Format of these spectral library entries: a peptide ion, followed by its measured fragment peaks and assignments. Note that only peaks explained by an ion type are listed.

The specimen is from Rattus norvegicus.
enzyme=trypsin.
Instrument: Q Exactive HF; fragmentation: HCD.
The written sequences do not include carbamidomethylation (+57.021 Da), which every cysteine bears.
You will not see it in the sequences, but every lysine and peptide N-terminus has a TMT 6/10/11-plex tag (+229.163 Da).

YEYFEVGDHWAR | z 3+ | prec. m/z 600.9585
102.056 7 imm E
110.072 100 imm H
120.081 47 imm F
136.076 12 imm Y
175.119 14 y1+
230.171 36 intact tag
246.157 3 y2+
285.151 3 y4++
420.714 4 y7++
432.235 5 y3+
522.275 10 b2+
569.293 10 y4+
685.339 16 b3+
741.338 10 y6+
832.408 9 b4+
961.448 10 b5+
Confidence: 99%

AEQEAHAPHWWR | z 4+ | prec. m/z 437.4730
101.072 12 imm Q
102.056 26 imm E
110.072 100 imm H
112.087 4 imm R-NH3
158.093 3 y1-NH3+
159.092 26 imm W
175.119 23 y1+
181.109 18 internal AH-CO
207.125 14 internal PH-CO
209.104 37 internal AH
230.171 22 intact tag
235.120 8 internal PH
265.629 2 y3-NH3++
273.213 7 a1+
280.139 8 internal AHA
301.208 29 b1+
320.136 5 internal EAH-H2O
330.500 5 y7+++
338.146 4 internal EAH
342.672 10 y4++
344.175 4 y2-NH3+
361.199 25 y2+
391.195 5 y5++
402.254 8 a2+
409.187 2 internal EAHA
426.718 6 y6++
430.251 38 b2+
433.221 3 precursor-NH3++++
439.712 5 b6-NH3++
448.227 9 b6++
474.744 2 b7-H2O++
475.234 4 b7-NH3++
483.745 7 b7++
495.243 6 y7++
530.315 5 a3+
530.767 5 y8++
540.295 3 b3-H2O+
547.279 40 y3+
558.310 20 b3+
595.288 3 y9++
659.356 3 a4+
670.325 5 b4-NH3+
684.336 7 y4+
687.355 17 b4+
741.362 3 b5-NH3+
758.392 11 b5+
764.368 3 y5-NH3+
781.392 46 y5+
852.426 15 y6+
895.452 3 b6+
966.481 2 b7+
Confidence: 99%

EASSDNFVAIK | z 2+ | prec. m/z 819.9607
120.081 12 imm F
230.171 61 intact tag
331.220 12 a1+
359.213 42 b1+
376.276 100 y1+
430.249 23 b2+
489.359 36 y2+
517.286 19 b3+
560.398 57 y3+
659.469 18 y4+
719.342 56 b5+
806.543 13 y5+
810.950 30 precursor-H2O++
811.450 32 precursor-NH3++
833.379 25 b6+
920.577 39 y6+
952.461 8 a7+
980.448 27 b7+
1035.595 12 y7+
1079.531 36 b8+
1122.628 14 y8+
1150.566 38 b9+
1191.647 6 y9-H2O+
1209.678 10 y9+
1263.652 25 b10+
1280.700 22 y10+
Confidence: 99%

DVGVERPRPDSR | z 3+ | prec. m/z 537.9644
112.088 12 imm R-NH3
157.109 9 y1-H2O+
158.093 6 y1-NH3+
175.119 28 y1+
230.171 24 intact tag
244.141 3 y2-H2O+
245.127 4 y2-NH3+
262.151 100 y2+
345.200 9 b1+
364.198 4 y6++
442.251 7 y7++
443.256 8 b6++
501.289 5 b3+
506.761 5 y8++
531.960 55 precursor-H2O+++
600.355 6 b4+
634.353 4 y11++
667.357 21 b10-NH3++
675.872 47 b10++
710.364 4 y6-NH3+
727.395 7 y6+
729.405 12 b5+
Confidence: 99%